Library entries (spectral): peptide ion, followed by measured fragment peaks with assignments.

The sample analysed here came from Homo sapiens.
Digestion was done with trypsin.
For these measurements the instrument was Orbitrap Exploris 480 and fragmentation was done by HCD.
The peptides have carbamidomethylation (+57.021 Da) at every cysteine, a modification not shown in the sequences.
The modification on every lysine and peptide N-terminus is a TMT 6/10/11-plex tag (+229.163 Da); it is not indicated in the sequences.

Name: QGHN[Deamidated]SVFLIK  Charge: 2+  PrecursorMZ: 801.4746
110.071 234 <imm. H>
116.288 38
120.081 87 <imm. F>
173.150 104
175.119 68
176.159 72
188.159 47
197.932 50
230.170 999 <cleaved tag>
230.198 74
247.198 54
248.181 144
273.213 43
312.452 43
330.233 172 <a1>
358.228 279 <b1>
376.276 554 <y1>
377.689 64 <b5++>
415.249 167 <b2>
418.217 75 <b6-H2O++>
427.220 64 <b6++>
489.359 287 <y2>
496.222 47
524.314 113 <a3>
552.309 192 <b3>
602.442 217 <y3>
603.453 68
667.334 441 <b4>
700.512 48
726.375 44 <a5>
749.513 232 <y4>
754.368 182 <b5>
792.481 50 <p-H2O++>
792.964 123 <p-NH3++>
808.461 59
825.438 107 <a6>
853.438 208 <b6>
935.619 157 <y6>
1000.499 279 <b7>
1001.517 120
1032.595 47
1050.638 102 <y7>
1085.592 66 <a8>
1113.582 191 <b8>
1187.708 58 <y8>
1226.685 121 <b9>
1244.735 84 <y9>
1245.694 69
1443.831 92
1444.820 229
1445.798 212
1446.831 223
1447.818 280
Chance of being right: 99%

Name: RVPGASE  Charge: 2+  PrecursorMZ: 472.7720
110.071 293
112.087 60 <imm. R-NH3>
115.087 43
120.081 103
148.060 414 <y1>
155.082 74
158.092 59
159.076 40
175.119 176
189.087 53
193.639 85
217.081 136 <y2-H2O>
226.119 96 <internal PGA>
229.175 106
230.170 555 <cleaved tag>
235.092 507 <y2>
248.180 318
273.212 57
283.186 89
306.213 100
313.150 49 <internal PGAS>
320.211 102 <b4++>
341.731 303
344.248 129
355.731 111 <b5++>
364.734 85
369.244 152
376.277 218
383.218 70
385.247 281
386.269 221 <b1>
390.236 59 <b6-H2O++>
399.245 120 <b6++>
408.250 999
418.736 126
419.231 119
440.318 133
441.731 56
447.313 82
457.343 72 <a2>
460.202 264 <y5>
463.765 143 <p-H2O++>
468.313 603 <b2-NH3>
485.342 41 <b2>
576.353 46
622.385 666 <b4-NH3>
639.414 129 <b4>
658.369 58
665.430 178
673.411 46
679.339 42
682.460 122 <a5>
693.423 365 <b5-NH3>
710.450 74 <b5>
727.343 41
728.338 45
747.312 75
750.321 107
769.486 43
772.403 54
780.460 67 <b6-NH3>
786.411 143
787.413 358
790.417 302
Chance of being right: 90%